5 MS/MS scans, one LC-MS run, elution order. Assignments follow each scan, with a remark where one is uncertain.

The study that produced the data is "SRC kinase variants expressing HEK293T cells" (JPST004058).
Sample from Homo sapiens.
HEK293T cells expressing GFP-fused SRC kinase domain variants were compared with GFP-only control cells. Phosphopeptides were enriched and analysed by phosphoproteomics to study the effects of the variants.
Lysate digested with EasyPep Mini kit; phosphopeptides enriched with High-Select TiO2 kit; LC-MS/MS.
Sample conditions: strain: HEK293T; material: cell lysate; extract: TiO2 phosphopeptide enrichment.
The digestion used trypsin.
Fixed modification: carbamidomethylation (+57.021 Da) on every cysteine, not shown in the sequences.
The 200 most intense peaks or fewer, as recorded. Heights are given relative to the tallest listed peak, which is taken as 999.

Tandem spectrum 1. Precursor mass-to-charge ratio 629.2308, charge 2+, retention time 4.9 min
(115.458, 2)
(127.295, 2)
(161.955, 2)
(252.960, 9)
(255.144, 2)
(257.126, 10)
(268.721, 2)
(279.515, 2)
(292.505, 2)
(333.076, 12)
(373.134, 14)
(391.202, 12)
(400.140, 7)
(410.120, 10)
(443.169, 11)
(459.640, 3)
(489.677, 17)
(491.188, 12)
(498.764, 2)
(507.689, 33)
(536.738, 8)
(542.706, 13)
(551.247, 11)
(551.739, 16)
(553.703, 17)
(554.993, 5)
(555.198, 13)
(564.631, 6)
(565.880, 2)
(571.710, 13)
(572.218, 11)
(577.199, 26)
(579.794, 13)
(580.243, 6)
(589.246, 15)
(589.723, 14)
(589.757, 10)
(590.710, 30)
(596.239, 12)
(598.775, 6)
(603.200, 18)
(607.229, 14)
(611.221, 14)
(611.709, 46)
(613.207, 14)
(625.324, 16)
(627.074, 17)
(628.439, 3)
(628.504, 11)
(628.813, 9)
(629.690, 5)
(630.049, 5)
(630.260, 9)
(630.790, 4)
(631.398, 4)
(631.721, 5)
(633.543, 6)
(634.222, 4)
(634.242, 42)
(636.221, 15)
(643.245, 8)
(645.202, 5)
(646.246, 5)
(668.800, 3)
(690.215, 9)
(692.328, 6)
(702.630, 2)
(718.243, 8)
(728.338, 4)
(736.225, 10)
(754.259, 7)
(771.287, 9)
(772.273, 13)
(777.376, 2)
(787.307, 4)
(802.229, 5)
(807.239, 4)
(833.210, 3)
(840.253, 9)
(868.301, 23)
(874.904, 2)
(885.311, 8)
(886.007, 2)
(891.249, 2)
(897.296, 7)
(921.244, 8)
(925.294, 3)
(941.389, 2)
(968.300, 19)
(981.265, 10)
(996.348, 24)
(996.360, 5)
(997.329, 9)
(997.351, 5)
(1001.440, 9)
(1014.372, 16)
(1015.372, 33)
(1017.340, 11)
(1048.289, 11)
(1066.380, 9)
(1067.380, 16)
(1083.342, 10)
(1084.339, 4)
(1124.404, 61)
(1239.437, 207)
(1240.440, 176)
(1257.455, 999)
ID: DQENHY[+79.9663]TDR, 0.85; or anything else, 0.15
Modified residues: phosphorylation on Y6; Precursor neutral mass: 1256.447 Da; Order not shown by the fragments: Y6-T7
Identified fragments: 373.134 b3, 443.169 y6^2, 507.689 y7^2, 571.710 y8^2, 580.243 prec-H3PO4^2, 634.222 y4, 754.259 y5-NH3, 771.287 y5, 868.301 y6-NH3, 885.311 y6, 968.300 b7, 996.348 y7-H2O, 997.329 y7-NH3, 997.351 y7-H2O 13C, 1014.372 y7, 1083.342 b8, 1084.339 b8 13C, 1124.404 y8-H2O, 1257.455 prec

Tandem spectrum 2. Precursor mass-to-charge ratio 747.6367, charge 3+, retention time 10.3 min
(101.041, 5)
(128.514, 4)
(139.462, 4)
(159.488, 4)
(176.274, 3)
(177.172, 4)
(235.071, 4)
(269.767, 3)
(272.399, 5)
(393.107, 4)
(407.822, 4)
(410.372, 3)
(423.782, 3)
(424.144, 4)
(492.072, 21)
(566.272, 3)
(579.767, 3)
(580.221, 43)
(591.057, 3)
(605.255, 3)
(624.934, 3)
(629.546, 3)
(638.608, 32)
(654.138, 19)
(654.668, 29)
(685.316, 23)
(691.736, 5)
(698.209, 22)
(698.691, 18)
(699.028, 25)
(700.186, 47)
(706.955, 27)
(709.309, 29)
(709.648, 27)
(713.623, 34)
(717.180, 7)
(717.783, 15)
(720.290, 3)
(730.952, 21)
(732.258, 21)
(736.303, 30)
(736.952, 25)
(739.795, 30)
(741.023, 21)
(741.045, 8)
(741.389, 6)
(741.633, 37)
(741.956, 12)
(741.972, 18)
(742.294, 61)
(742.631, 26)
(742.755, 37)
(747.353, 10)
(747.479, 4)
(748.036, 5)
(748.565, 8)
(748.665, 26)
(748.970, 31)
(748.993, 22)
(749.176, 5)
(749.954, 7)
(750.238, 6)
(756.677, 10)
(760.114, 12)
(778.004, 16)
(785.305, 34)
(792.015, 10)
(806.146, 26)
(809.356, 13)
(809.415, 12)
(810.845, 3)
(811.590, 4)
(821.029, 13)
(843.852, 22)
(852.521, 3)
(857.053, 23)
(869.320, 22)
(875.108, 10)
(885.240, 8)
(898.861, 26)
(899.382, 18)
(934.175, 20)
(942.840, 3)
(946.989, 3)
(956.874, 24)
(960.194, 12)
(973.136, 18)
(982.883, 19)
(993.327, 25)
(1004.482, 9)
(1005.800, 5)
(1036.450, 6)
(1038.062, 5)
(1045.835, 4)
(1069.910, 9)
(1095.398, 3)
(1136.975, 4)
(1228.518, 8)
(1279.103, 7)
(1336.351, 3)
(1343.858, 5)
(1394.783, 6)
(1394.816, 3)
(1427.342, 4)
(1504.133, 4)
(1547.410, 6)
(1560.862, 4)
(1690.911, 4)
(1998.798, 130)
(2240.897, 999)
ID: NQSDINHSTSGSHY[+79.9663]ENSQR, 0.60; or NQSDINHSTSGS[+79.9663]HYENSQR, 0.10; or NQSDINHS[+79.9663]TSGSHYENSQR, 0.05; or NQSDINHSTSGSHYENS[+79.9663]QR, 0.05; or anything else, 0.20
The peaks do not settle the modification site.
Precursor neutral mass: 2239.888 Da
Identified fragments (best match): 741.633 prec-H2O^3, 741.956 prec-NH3^3, 741.972 prec-H2O^3 13C, 785.305 y13^2, 809.356 b7, 869.320 b15^2, 898.861 y15^2, 1228.518 b12, 1998.798 y17, 2240.897 prec

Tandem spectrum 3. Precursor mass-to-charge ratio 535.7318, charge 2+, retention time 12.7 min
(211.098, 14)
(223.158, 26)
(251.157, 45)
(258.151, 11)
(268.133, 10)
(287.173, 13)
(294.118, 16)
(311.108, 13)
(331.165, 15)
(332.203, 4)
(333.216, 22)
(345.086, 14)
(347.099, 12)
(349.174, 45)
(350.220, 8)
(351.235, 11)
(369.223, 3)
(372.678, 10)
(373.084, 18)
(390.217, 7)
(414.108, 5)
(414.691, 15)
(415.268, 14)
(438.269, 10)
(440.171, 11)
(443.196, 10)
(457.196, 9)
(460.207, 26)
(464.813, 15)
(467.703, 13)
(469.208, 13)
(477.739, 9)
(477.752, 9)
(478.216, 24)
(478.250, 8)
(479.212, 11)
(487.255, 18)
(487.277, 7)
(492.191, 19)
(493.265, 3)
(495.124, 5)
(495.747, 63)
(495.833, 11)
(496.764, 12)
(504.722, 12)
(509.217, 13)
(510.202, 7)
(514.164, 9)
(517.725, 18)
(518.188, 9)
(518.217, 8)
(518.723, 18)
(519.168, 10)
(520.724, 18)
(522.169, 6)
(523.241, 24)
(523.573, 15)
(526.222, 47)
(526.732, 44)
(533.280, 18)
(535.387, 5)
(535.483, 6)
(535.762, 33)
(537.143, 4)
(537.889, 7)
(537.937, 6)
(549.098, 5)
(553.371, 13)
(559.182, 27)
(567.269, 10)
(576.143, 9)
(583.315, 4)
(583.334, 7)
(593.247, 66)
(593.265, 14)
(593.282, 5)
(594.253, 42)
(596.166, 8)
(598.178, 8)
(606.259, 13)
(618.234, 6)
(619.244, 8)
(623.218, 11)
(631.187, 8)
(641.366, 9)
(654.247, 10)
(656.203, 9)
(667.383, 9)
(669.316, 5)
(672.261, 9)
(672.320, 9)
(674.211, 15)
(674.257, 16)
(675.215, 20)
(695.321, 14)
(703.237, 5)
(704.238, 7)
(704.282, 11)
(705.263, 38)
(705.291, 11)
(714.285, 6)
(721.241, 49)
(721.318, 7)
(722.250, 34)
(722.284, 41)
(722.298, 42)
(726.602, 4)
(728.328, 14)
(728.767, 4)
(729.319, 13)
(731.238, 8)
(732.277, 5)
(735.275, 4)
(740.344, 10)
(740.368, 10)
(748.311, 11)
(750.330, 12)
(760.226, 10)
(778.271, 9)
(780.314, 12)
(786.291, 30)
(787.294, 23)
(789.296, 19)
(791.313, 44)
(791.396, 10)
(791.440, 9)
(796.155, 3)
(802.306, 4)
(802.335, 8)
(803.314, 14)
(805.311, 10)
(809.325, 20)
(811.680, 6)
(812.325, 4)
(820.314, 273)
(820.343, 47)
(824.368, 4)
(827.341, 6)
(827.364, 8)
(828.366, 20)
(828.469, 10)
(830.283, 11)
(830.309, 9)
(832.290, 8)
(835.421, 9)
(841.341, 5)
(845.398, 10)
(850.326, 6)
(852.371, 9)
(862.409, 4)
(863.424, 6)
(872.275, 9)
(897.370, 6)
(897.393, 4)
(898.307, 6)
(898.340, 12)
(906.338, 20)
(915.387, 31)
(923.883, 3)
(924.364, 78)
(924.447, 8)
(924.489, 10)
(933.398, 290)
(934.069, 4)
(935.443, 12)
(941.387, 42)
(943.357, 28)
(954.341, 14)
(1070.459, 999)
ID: HLVY[+79.9663]ESDK, 0.99
Modified residues: phosphorylation on Y4; Precursor neutral mass: 1069.449 Da; Order not shown by the fragments: none
Identified fragments: 223.158 a2, 331.165 y3-H2O, 332.203 b3-H2O, 349.174 y3, 350.220 b3, 460.207 y4-H2O, 478.216 y4, 526.732 prec-H2O^2, 559.182 int VY[+79.9663]ES, 593.247 b4, 594.253 b4 13C, 703.237 y5-H2O, 704.282 b5-H2O, 721.241 y5, 722.250 y5 13C, 722.298 b5, 791.313 b6-H2O, 802.306 y6-H2O, 809.325 b6, 820.314 y6, 906.338 b7-H2O, 915.387 y7-H2O, 924.364 b7, 933.398 y7, 1070.459 prec

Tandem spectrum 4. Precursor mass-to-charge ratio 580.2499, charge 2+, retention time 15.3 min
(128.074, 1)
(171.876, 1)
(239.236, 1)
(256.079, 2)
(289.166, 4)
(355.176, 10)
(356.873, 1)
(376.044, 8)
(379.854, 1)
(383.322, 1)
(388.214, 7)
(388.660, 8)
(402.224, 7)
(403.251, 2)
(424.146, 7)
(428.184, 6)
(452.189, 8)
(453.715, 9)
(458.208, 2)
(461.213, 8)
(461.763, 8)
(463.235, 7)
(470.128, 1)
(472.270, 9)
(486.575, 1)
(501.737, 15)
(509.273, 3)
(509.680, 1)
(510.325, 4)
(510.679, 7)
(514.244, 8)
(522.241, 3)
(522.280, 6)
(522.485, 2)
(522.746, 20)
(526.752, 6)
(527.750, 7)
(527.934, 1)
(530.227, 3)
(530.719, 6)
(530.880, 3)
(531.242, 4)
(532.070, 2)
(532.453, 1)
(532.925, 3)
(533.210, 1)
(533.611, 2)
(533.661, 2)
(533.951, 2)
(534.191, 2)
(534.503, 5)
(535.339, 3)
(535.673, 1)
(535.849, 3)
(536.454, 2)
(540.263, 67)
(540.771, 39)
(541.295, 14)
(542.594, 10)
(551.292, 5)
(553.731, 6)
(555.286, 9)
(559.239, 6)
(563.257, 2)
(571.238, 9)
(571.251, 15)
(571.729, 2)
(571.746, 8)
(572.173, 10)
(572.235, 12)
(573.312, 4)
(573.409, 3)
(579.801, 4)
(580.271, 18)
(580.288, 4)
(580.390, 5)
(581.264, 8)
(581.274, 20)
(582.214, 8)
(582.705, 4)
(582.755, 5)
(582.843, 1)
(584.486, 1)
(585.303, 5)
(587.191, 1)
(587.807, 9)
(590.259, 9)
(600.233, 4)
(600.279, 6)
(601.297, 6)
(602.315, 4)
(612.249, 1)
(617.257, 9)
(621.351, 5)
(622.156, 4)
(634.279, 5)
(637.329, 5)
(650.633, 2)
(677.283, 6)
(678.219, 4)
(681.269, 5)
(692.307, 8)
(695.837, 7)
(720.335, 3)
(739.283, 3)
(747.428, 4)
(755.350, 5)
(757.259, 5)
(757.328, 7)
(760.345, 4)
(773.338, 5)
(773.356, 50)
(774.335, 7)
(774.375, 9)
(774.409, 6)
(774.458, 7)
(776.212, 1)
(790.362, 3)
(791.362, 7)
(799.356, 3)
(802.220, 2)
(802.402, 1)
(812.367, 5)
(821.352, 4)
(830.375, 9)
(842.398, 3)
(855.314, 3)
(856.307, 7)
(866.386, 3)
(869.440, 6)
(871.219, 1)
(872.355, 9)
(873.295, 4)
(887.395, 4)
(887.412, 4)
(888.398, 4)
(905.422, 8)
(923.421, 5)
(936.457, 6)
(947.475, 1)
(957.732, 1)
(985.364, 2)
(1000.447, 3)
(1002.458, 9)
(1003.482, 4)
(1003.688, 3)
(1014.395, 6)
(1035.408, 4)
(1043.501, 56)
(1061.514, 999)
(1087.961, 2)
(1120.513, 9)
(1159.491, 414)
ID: RFVS[+79.9663]EGDGGR, 0.60; or anything else, 0.40
Precursor neutral mass: 1158.485 Da
Identified fragments: 289.166 y3, 403.251 b3, 461.213 y5, 472.270 b4-H3PO4, 571.251 prec-H2O^2, 571.729 prec-NH3^2, 572.235 y6-H2O, 590.259 y6, 601.297 b5-H3PO4, 681.269 b5-H2O, 739.283 b6-NH3, 757.259 y7, 773.356 b7-H3PO4, 830.375 b8-H3PO4, 856.307 y8, 887.395 b9-H3PO4, 905.422 y9-H3PO4, 985.364 b9, 1159.491 prec

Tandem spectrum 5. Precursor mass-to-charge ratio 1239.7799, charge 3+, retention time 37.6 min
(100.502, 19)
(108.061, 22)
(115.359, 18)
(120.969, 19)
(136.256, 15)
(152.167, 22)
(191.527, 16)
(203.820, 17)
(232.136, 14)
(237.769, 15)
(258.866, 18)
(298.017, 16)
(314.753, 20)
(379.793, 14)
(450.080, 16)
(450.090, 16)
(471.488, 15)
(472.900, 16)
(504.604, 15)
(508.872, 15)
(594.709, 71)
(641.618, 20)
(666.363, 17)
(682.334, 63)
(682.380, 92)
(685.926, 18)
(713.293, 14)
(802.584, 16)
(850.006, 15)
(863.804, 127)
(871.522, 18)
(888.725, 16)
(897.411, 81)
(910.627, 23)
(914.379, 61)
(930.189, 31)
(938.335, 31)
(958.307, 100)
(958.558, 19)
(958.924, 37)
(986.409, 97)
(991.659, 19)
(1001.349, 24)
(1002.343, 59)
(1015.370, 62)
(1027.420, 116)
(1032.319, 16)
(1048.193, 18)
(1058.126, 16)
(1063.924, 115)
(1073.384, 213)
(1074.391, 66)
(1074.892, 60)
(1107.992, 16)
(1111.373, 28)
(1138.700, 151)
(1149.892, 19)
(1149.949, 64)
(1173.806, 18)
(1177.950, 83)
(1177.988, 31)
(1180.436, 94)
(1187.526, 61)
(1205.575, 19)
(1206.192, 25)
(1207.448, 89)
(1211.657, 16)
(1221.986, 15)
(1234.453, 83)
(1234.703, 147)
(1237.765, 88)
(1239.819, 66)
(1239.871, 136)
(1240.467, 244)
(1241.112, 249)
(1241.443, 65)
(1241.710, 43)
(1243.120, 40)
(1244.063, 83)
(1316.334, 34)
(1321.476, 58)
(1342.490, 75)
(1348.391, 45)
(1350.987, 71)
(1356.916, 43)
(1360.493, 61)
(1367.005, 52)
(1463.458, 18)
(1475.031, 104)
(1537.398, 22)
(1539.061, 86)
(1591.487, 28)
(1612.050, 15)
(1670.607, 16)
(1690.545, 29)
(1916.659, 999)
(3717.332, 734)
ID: FSEMM[+15.9949]NNMGGDEDVDLPEVDGADDDSQDS[+79.9663]DDEK, 0.50; or FSEMM[+15.9949]NNMGGDEDVDLPEVDGADDDS[+79.9663]QDSDDEK, 0.15; or FSEMMNNM[+15.9949]GGDEDVDLPEVDGADDDS[+79.9663]QDSDDEK, 0.15; or FSEM[+15.9949]MNNMGGDEDVDLPEVDGADDDS[+79.9663]QDSDDEK, 0.10
The peaks do not settle the modification site.
Precursor neutral mass: 3716.318 Da
Identified fragments (best match): 1001.349 b8, 1015.370 y18^2, 1321.476 y12-H3PO4, 1348.391 y11, 1591.487 y14, 1612.050 y29^2, 1670.607 b15-H2O, 1690.545 y15, 1916.659 y17